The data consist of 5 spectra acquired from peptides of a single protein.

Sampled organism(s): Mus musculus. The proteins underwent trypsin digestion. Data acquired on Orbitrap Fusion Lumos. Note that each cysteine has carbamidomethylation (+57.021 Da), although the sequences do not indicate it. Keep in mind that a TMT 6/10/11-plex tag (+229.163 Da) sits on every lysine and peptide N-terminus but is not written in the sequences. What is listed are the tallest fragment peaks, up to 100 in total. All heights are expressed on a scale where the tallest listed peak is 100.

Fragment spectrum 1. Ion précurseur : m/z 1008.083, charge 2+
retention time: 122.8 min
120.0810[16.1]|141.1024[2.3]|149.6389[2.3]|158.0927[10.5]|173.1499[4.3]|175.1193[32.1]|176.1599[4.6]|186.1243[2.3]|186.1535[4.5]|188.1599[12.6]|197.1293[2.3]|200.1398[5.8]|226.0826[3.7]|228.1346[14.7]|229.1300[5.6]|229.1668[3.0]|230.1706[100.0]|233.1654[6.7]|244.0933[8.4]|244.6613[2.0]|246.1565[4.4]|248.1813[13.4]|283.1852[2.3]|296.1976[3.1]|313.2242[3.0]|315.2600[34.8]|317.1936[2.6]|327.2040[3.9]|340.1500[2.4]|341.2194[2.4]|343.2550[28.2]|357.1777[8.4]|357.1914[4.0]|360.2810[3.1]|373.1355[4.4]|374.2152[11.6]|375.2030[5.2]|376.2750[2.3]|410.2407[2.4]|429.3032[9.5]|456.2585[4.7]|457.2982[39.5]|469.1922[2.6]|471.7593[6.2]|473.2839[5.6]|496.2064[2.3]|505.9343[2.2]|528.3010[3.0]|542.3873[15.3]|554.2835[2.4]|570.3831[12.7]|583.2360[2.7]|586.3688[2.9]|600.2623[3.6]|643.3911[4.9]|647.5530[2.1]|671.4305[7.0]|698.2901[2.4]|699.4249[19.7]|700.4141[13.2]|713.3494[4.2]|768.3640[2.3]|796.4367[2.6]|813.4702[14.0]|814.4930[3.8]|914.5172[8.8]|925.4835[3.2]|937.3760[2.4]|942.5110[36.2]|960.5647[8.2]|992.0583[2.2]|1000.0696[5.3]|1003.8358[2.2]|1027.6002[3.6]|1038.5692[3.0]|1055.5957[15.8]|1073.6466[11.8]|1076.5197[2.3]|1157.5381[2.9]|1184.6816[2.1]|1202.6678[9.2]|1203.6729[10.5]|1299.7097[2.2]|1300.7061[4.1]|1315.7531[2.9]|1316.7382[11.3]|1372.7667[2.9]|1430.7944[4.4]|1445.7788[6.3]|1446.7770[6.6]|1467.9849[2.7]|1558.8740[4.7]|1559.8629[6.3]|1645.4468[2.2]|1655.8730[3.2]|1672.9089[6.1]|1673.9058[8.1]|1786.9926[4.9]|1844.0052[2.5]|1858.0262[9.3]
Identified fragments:
230.1706	cleaved tag
457.2982	b2
942.5110	b6
315.2600	a1
175.1193	y1
343.2550	b1
699.4249	b4
120.0810	imm F
1055.5957	b7
542.3873	a3
228.1346	internal-NL
813.4702	b5
700.4141	y8
570.3831	b3
1073.6466	y11
374.2152	y4
1316.7382	y13
158.0927	y1-17
1203.6729	b8 iso1
429.3032	a2
1202.6678	b8
914.5172	a6
244.0933	internal-EN
357.1777	internal-NLE
960.5647	y10
1673.9058	y16 iso1
671.4305	a4
1446.7770	y14 iso1
1445.7788	y14
1672.9089	y16
200.1398	internal-NL-28
229.1300	y2-17
473.2839	y5
375.2030	internal-FIGG
643.3911	y7
456.2585	y5-17
1558.8740	y15
373.1355	internal-ENE
246.1565	y2
357.1914	y4-17
327.2040	internal-GGLV
226.0826	internal-EN-18
1027.6002	a7
1655.8730	y16-17
925.4835	b6-17
1038.5692	b7-17
586.3688	y6
1372.7667	b10
1315.7531	b9
317.1936	y3
796.4367	b5-17
341.2194	internal-IGGL
1299.7097	y13-17
1184.6816	y12-18
Candidate: LNLENEIFIGGLVGAAR [near certain, 99%]

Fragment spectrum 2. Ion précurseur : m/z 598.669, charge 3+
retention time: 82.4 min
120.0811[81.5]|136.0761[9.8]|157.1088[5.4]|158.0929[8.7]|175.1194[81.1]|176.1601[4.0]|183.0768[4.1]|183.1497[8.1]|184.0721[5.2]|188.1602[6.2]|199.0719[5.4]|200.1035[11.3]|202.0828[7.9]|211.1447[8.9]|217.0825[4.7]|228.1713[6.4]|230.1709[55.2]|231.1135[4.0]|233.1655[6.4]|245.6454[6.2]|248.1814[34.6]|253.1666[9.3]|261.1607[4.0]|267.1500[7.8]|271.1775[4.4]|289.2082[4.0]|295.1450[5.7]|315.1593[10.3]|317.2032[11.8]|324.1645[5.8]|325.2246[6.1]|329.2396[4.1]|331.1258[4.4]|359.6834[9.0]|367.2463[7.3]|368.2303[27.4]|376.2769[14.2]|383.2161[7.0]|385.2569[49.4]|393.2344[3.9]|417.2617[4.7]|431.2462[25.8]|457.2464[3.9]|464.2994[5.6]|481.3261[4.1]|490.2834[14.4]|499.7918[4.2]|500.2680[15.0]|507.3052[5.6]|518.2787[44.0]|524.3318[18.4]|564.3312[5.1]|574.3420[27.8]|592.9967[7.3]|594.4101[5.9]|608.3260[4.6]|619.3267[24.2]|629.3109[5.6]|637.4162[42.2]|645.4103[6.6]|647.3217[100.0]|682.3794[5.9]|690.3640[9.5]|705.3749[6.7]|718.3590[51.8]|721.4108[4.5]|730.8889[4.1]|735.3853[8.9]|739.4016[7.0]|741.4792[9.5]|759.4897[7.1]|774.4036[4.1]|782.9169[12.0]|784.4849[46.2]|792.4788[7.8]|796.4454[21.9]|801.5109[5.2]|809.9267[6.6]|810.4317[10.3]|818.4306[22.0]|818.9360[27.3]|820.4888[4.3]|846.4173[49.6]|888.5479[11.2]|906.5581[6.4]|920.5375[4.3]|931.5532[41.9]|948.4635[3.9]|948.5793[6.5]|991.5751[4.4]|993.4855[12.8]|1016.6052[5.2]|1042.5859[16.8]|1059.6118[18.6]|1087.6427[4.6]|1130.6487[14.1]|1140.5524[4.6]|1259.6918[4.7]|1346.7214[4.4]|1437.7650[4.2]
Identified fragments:
647.3217	b4
120.0811	imm F
175.1194	y1
230.1709	cleaved tag
718.3590	b5
846.4173	b6
385.2569	y3
784.4849	y6-17
518.2787	b3
637.4162	y5-17
931.5532	y7-17
574.3420	y9^2
368.2303	y3-17
431.2462	b2
619.3267	a4
1059.6118	y8-17
524.3318	y4-17
500.2680	b3-18
490.2834	a3
1130.6487	y9-17
993.4855	b7
317.2032	b1
200.1035	internal-AQ
690.3640	a5
211.1447	internal-PL
158.0929	y1-17
183.1497	internal-PL-28
202.0828	internal-NS
267.1500	internal-FF-28
367.2463	y3-18
592.9967	precursor-17^3
739.4016	y12^2
705.3749	b10^2
948.5793	y7
233.1655	internal-FL-28
682.3794	y11^2
295.1450	internal-FF
629.3109	b4-18
199.0719	internal-SE-18
157.1088	y1-18
184.0721	internal-NS-18
801.5109	y6
564.3312	internal-FFLR
1259.6918	y10-17
417.2617	internal-FLR
217.0825	internal-SE
1140.5524	b8
1346.7214	y11-17
331.1258	internal-NSE
730.8889	y12-17^2
289.2082	a1
261.1607	internal-FL
Candidate: SNSEAQFFLRPLR [near certain, 99%]

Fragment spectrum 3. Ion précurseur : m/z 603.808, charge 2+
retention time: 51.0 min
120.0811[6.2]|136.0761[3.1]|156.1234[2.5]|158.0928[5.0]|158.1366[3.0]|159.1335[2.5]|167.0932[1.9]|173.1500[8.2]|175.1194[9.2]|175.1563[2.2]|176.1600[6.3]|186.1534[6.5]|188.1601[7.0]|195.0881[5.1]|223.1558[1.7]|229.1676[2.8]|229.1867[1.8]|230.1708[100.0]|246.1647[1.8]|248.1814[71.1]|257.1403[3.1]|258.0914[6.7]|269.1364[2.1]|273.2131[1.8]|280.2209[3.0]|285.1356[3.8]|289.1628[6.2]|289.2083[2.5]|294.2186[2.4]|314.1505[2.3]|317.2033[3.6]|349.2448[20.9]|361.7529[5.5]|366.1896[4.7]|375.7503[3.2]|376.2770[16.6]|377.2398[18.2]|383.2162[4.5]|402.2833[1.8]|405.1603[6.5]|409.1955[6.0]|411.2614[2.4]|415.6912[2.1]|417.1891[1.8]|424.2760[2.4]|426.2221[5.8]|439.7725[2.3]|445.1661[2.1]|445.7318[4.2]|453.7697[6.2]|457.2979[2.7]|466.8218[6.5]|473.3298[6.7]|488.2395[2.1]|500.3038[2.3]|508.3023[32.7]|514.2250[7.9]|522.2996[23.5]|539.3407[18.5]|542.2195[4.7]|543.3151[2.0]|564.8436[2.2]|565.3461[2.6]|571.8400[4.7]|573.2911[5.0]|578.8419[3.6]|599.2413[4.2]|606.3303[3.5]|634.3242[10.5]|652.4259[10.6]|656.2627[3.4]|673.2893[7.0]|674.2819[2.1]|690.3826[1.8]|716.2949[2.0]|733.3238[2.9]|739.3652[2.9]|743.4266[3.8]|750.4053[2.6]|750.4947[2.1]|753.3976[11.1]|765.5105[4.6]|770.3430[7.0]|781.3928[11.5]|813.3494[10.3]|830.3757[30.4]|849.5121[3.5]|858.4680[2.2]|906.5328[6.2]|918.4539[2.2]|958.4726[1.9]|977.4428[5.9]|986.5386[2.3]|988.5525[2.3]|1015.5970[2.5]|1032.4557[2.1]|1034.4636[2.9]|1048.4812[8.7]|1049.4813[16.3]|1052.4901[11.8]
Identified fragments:
230.1708	cleaved tag
830.3757	y7
349.2448	a1
377.2398	b1
781.3928	b4
753.3976	a4
634.3242	b3
813.3494	y7-17
175.1194	y1
405.1603	internal-PCF
289.1628	y3
120.0811	imm F
409.1955	y4-17
426.2221	y4
158.0928	y1-17
573.2911	y5
542.2195	internal-PCFH
599.2413	internal-PCFHG
606.3303	a3
656.2627	internal-PCFHGG
733.3238	y6
918.4539	b5
488.2395	b6^2
445.1661	internal-CFH
415.6912	y7^2
716.2949	y6-17
Candidate: FPCFHGGR [near certain, 99%]

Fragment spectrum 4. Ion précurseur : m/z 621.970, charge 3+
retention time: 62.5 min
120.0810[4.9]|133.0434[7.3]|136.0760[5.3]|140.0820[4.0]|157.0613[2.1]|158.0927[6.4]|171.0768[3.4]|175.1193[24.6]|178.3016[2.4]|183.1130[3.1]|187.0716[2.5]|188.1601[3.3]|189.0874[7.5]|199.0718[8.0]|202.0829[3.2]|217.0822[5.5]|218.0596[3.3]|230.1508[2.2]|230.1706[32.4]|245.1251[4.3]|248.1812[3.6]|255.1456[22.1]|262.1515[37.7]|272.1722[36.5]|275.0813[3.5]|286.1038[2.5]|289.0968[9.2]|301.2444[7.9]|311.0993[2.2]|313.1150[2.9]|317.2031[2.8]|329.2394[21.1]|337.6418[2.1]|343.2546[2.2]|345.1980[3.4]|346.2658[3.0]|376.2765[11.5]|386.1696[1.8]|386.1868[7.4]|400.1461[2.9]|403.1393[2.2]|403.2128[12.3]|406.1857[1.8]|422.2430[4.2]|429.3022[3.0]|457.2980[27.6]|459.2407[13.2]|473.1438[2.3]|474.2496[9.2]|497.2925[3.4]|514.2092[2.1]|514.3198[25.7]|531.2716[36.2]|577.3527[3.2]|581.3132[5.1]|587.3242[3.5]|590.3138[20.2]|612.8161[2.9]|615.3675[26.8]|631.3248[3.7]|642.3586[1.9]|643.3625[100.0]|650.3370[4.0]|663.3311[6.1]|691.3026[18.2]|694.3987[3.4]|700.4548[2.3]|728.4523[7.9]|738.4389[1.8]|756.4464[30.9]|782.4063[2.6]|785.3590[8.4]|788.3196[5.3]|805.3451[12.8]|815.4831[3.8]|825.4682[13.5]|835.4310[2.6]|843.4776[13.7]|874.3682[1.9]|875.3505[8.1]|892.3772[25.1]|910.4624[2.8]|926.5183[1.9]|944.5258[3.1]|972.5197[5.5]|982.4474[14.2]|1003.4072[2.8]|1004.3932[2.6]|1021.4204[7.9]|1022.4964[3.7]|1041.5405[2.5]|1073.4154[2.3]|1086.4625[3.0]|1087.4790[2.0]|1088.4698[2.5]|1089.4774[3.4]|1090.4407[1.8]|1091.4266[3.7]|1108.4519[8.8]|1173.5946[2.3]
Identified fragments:
643.3625	b4
272.1722	y2
531.2716	y5
230.1706	cleaved tag
756.4464	b5
457.2980	b2
615.3675	a4
514.3198	b3
892.3772	y8
175.1193	y1
255.1456	y2-17
329.2394	b1
691.3026	y6
843.4776	b6
825.4682	b6-18
805.3451	y7
403.2128	y3
289.0968	internal-CGA
474.2496	y4
1108.4519	y10
875.3505	y8-17
199.0718	internal-SE-18
301.2444	a1
1021.4204	y9
728.4523	a5
189.0874	internal-SE-28
386.1868	y3-17
133.0434	imm C(cam)
158.0927	y1-17
217.0822	internal-SE
972.5197	b7
788.3196	y7-17
815.4831	a6
1091.4266	y10-17
275.0813	internal-NC
497.2925	b3-17
218.0596	internal-CG
202.0829	internal-SN
944.5258	a7
429.3022	a2
1003.4072	y9-18
1004.3932	y9-17
187.0716	internal-GE
1041.5405	b8-18
1173.5946	b9
403.1393	internal-NCGA
337.6418	y6-17^2
874.3682	y8-18
738.4389	b5-18
1090.4407	y10-18
Candidate: VQGELSESNCGAMPR [near certain, 99%]

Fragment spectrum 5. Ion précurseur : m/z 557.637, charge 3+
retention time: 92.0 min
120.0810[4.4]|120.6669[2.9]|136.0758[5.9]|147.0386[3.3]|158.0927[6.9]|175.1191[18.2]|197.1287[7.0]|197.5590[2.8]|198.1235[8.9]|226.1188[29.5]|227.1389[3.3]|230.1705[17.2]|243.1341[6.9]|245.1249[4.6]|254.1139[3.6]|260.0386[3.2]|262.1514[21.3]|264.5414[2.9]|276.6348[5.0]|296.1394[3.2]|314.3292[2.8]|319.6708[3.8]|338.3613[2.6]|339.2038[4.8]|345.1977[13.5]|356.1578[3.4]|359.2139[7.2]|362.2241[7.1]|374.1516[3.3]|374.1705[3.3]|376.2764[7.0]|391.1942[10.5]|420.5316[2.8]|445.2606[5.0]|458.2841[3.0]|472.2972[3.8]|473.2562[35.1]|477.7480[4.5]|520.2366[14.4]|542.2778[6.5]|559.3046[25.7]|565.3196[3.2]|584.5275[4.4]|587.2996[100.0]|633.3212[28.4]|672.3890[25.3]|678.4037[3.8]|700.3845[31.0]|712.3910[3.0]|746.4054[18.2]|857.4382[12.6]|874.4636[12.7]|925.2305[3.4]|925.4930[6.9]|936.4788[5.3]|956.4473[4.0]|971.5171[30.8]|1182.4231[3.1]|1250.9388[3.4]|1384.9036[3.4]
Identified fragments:
587.2996	b3
473.2562	b2
700.3845	b4
971.5171	y8
226.1188	internal-PQ
633.3212	y5
559.3046	a3
672.3890	a4
262.1514	y2
746.4054	y6
175.1191	y1
230.1705	cleaved tag
520.2366	y4
345.1977	b1
874.4636	y7
857.4382	y7-17
391.1942	y3
198.1235	internal-PQ-28
243.1341	internal-LE
158.0927	y1-17
925.4930	b6
445.2606	a2
339.2038	internal-LPQ
245.1249	y2-17
477.7480	y8-17^2
374.1705	y3-17
Candidate: DQNLPQILEESR [near certain, 99%]

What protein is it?
Contactin-associated protein 1 (Cntnap1, O54991).

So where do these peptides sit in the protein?
LNLENEIFIGGLVGAAR (296-312), SNSEAQFFLRPLR (766-778), FPCFHGGR (967-974), VQGELSESNCGAMPR (1242-1256), DQNLPQILEESR (1372-1383).

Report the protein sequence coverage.
Covered residues: 65/1385 (5%).